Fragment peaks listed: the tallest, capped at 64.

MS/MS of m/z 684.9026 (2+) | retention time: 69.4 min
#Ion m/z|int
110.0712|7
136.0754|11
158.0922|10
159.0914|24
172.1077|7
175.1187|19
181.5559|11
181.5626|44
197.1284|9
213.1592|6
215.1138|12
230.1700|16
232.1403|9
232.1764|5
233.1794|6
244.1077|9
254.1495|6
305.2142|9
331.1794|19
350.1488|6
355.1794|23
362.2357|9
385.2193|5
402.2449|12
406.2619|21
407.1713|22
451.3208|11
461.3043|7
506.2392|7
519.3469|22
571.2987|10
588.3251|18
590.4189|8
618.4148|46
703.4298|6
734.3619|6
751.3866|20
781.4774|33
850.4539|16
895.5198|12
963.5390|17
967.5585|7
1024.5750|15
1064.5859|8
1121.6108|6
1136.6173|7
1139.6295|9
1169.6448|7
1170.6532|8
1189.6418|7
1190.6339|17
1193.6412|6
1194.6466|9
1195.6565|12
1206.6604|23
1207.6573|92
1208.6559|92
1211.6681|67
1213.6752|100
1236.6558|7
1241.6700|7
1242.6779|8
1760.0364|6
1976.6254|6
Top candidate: [TMTpro]-TIVYWGIGR - 99%
PTMs: a TMTpro tag on the N-terminus
Chemical formula: C59[13C]7H102N14[15N]2O15
Monoisotopic mass: 1367.7886 Da
Matched intensity: 34%
Backbone bonds with an ion: 8 of 8
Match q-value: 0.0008
Protein's organism: Homo sapiens
Observed mass: 1367.791 Da
Residues whose order the peaks leave open: none
Fragment matches: 618.4148: b3 | 781.4774: b4 | 159.0914: imm. W | 519.3469: b2 | 407.1713: internal YWG | 406.2619: b1 | 751.3866: y6 | 175.1187: y1 | 588.3251: y5 | 963.5390: y8 | 850.4539: y7 | 1024.5750: b6 | 215.1138: y2-NH3 | 402.2449: y4 | 136.0754: imm. Y | 571.2987: y5-NH3 | 158.0922: y1-NH3 | 305.2142: intact tag | 232.1403: y2 | 590.4189: a3 | 967.5585: b5 | 506.2392: internal VYWG | 734.3619: y6-NH3 | 385.2193: y4-NH3

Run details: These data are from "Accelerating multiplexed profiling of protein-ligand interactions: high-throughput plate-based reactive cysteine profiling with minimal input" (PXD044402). The sample is from Homo sapiens. Recorded for this sample: strain: HEK293T; material: cell lysate; extract: DBIA-labelled cysteine peptides, streptavidin enrichment. Proteolysis: trypsin. Acquisition: HCD on Orbitrap Eclipse.